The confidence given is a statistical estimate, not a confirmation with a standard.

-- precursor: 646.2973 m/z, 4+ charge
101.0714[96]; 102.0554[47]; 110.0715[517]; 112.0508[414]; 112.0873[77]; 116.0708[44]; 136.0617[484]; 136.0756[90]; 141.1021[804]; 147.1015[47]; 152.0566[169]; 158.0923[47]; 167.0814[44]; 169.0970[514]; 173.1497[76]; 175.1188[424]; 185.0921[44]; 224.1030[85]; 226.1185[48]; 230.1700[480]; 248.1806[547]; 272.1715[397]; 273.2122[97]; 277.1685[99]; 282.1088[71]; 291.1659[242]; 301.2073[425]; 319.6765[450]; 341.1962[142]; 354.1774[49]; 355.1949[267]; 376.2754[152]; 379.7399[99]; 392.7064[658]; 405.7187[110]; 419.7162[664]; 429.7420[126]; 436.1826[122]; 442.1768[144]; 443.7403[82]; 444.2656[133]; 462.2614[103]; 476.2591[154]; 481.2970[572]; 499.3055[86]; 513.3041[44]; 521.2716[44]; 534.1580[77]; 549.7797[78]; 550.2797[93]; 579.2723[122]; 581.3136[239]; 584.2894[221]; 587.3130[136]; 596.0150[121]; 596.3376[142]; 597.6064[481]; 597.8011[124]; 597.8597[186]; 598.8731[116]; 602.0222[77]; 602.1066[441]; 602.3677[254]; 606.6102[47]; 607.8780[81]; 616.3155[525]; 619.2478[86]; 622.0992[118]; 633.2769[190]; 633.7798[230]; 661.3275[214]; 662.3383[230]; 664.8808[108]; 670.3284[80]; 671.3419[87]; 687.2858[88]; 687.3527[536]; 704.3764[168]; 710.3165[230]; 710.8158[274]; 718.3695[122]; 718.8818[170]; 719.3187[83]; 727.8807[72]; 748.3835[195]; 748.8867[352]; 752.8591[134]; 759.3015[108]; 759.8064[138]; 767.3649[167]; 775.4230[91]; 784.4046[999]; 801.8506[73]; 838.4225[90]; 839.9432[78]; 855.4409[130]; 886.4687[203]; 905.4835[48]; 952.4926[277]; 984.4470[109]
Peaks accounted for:
y1: 175.1188
y5: 616.3155
y6: 687.3527
y7: 784.4046
y7^2: 392.7064
y8: 855.4409
y9: 952.4926
b1: 301.2073
b3: 579.2723
b8: 984.4470
b13^2: 759.3015
y1-17: 158.0923
y6-17: 670.3284
y8-17: 838.4225
b3-98: 481.2970
b8-98: 886.4687
b8-98^2: 443.7403
b10-98^2: 549.7797
b11-98^2: 633.2769
b13-98^2: 710.3165
a1: 273.2122
int. PAG: 226.1185
int. PAGQ: 354.1774
int. PDS[Phospho]PG: 534.1580
Q immonium: 101.0714
H immonium: 110.0715
R-17 immonium: 112.0873
intact tag: 230.1700
b10-98^2 M+1: 550.2797
b11-98^2 M+1: 633.7798
b13-98^2 M+1: 710.8158
b13^2 M+1: 759.8064
Call: [TMT6plex]-APT[Phospho]PGGGHPDS[Phospho]PGLPAPAGQQQR
Est. probability: 0.99
Calculated mass: 2581.1679 Da | Precursor error: -3.0 ppm | Matched intensity: 39% | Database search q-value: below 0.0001 | Taxon: Mus musculus

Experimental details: The sample was taken from Mus musculus. Phosphoproteomics of mouse models of neurodegeneration (CK-p25, 5XFAD, Tau P301S) in hippocampus and cortex, compared with wild-type or control mice. TMT-multiplexed peptides were enriched for phosphotyrosine, MAPK/CDK substrate motifs or global phosphopeptides. Conditions of this sample: method: TMT labelled, phosphopeptide enrichment, LC-MS/MS. Cleavage enzyme: trypsin. These are HCD spectra.